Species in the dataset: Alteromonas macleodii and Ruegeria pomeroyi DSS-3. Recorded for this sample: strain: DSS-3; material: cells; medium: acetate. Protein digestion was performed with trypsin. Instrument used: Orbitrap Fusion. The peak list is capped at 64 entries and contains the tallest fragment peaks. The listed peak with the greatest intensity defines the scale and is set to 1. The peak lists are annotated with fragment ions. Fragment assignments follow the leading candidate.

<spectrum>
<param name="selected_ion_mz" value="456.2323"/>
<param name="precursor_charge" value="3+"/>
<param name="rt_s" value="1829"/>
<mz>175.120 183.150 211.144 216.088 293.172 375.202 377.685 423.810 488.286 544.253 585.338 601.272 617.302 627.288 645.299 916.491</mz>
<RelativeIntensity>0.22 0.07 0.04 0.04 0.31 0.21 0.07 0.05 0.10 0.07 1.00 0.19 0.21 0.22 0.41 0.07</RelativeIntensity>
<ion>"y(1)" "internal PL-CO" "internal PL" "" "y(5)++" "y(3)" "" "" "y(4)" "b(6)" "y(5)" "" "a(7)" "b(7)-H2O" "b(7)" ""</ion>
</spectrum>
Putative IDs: {"GRGDTGTHPLAER": "firm"}
PTMs: none | Elemental formula: C55H91N21O20 | Calculated mass: 1365.6749 Da | Explained intensity: 87% | Backbone bonds with an ion: 6 of 12 | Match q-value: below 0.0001 | From protein: Nitrile hydratase subunit beta (nthB, Q5LTU7) | Location: 93-105 | Measured neutral mass: 1365.675 Da